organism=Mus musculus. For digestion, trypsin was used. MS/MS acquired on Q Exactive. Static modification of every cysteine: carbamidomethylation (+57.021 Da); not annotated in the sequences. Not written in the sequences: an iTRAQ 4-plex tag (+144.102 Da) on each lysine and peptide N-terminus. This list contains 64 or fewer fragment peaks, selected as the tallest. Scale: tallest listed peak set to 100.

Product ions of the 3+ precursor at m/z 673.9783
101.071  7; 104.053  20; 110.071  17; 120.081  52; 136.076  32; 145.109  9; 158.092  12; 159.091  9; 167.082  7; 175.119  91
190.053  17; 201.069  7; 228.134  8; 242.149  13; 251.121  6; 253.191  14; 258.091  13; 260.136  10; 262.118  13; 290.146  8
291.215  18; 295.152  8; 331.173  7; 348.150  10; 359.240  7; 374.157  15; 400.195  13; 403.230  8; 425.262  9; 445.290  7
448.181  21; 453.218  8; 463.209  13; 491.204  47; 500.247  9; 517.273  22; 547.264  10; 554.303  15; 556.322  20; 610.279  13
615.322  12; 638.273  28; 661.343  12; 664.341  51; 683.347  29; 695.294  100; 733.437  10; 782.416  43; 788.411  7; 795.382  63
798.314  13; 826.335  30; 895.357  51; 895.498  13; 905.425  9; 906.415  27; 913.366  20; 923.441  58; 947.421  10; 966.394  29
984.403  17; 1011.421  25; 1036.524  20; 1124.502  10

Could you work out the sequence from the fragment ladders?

The 3+ precursor ion, m/z 673.9783, has neutral mass 2018.913 Da.

Reading from the C-terminal end, the y series starts at water plus a proton (19.018):
y1 175.119: +156.101 = R
y2 290.146: +115.027 = D
y3 403.230: +113.084 = L/I
y4 517.273: +114.043 = N
y5 664.341: +147.068 = F
y6 795.382: +131.041 = M
y7 923.441: +128.059 = Q
y8 1036.524: +113.083 = L/I
How far from the last y ion to MH+? 983.40 = an unresolved gap

With a proton (1.007) as the starting point, the b ladder from the N-terminus reads:
b1 260.136: +259.129 = D with the terminal +144.10
b2 331.173: +71.037 = A
b3 491.204: +160.031 = C(+57.02)
b4 638.273: +147.069 = F
b5 695.294: +57.021 = G
b6 826.335: +131.041 = M
b7 913.366: +87.031 = S
b8 984.403: +71.037 = A

The assignment is DACFGMSAIQMFNLDR, and calculation gives its mass as 2018.913 Da. The steps do not tell L from I, so the letters chosen there are not shown by the ladders.

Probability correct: 99%
Peak assignments:
- y1, 175.119
- y2, 290.146
- y3, 403.230
- y4, 517.273
- y5, 664.341
- y6, 795.382
- y7, 923.441
- y8, 1036.524
- b1, 260.136
- b2, 331.173
- b3, 491.204
- b4, 638.273
- b5, 695.294
- b6, 826.335
- b7, 913.366
- b8, 984.403
- y1-NH3, 158.092
- y4-NH3, 500.247
- y7-H2O, 905.425
- y7-NH3, 906.415
- y7-H2O++, 453.218
- b7-H2O, 895.357
- b8-H2O, 966.394
- a3, 463.209
- a4, 610.279
- int NL, 228.134
- int IQ, 242.149
- int FN, 262.118
- imm Q, 101.071
- imm M, 104.053
- imm F, 120.081
- intact tag, 145.109